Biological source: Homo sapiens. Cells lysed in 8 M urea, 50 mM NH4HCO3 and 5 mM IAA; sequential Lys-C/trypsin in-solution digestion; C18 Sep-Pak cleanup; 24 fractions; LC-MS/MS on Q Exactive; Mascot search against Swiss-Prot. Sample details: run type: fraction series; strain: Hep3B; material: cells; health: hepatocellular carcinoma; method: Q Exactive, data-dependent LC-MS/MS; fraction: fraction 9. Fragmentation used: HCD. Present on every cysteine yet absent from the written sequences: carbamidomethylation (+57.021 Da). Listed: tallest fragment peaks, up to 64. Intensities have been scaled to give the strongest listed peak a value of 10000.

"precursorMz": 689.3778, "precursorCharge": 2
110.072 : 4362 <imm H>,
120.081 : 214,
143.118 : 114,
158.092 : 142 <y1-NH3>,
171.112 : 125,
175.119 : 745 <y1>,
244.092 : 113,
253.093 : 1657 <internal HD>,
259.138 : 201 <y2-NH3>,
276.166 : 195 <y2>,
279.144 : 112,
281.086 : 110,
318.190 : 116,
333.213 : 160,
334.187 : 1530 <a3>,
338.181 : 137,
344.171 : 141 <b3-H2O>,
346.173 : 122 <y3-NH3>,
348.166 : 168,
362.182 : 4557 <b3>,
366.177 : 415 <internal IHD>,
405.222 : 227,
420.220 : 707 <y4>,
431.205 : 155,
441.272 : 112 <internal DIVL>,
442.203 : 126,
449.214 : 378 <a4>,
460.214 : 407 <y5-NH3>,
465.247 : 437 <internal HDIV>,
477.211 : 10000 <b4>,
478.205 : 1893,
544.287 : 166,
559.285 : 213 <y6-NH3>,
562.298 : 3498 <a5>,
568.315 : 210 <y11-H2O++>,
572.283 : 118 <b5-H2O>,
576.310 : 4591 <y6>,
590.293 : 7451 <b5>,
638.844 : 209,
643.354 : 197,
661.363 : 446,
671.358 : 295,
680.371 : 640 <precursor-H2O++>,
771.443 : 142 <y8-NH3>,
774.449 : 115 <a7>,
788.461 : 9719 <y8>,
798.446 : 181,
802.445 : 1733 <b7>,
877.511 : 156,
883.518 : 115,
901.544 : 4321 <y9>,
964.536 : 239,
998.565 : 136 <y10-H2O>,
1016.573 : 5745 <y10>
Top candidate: [Gln->pyro-Glu]-QIHDIVLVGGSTR
Certainty: 50%
Not ruled out: [Gln->pyro-Glu]-QIHDLVLVGGSTR (prob. 50%)
Leucine and isoleucine cannot be told apart here.